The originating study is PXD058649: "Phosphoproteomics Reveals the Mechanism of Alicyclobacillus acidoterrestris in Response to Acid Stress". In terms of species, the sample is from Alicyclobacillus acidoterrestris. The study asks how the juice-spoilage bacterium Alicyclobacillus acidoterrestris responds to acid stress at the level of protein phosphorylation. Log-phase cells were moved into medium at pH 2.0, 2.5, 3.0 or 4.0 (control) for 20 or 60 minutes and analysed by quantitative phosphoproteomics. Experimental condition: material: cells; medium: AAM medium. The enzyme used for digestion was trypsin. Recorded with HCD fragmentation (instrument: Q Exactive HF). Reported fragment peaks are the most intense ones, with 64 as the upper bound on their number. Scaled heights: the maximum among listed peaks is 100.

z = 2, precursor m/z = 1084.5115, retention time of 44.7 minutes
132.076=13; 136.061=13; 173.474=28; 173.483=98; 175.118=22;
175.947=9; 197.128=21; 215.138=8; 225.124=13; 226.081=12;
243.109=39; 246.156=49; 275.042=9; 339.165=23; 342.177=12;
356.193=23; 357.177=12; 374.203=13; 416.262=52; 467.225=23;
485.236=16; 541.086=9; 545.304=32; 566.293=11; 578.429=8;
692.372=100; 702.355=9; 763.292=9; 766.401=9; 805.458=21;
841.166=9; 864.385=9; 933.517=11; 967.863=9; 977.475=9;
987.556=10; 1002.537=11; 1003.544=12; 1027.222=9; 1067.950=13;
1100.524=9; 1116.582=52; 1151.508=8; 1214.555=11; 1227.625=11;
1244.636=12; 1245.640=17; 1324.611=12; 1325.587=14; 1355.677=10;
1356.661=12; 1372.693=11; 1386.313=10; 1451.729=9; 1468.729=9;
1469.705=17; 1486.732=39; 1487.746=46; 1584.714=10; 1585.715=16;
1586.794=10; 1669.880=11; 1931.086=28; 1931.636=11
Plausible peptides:
#1 ELNQVNQQNS[Phospho]QIFEGIAR: firm, 99%
Calculated monoisotopic mass: 2167.0059 Da
Matched intensity: 61%
Cleavages seen: 12 of 17
Source protein: HAMP domain-containing methyl-accepting chemotaxis protein (K1I37_19285, T0C0D7)
Measured neutral mass: 2167.008 Da
Annotated peaks:
175.118	y(1)
246.156	y(2)
416.262	y(4)
545.304	y(5)
692.372	y(6)
805.458	y(7)
933.517	y(8)
1100.524	y(9)
1214.555	y(10)
1584.714	y(13)
357.177	b(3)
485.236	b(4)
1002.537	y(9)-H3PO4
1116.582	y(10)-H3PO4
1244.636	y(11)-H3PO4
1324.611	y(11)-H2O
1325.587	y(11)-NH3
1372.693	y(12)-H3PO4
1486.732	y(13)-H3PO4
225.124	b(2)-H2O
339.165	b(3)-H2O
467.225	b(4)-H2O
566.293	b(5)-H2O
215.138	a(2)
243.109	NQ internal
342.177	NQV internal
356.193	LNQ internal
1003.544	y(9)-H3PO4 13C
1245.640	y(11)-H3PO4 13C
1487.746	y(13)-H3PO4 13C
1585.715	y(13) 13C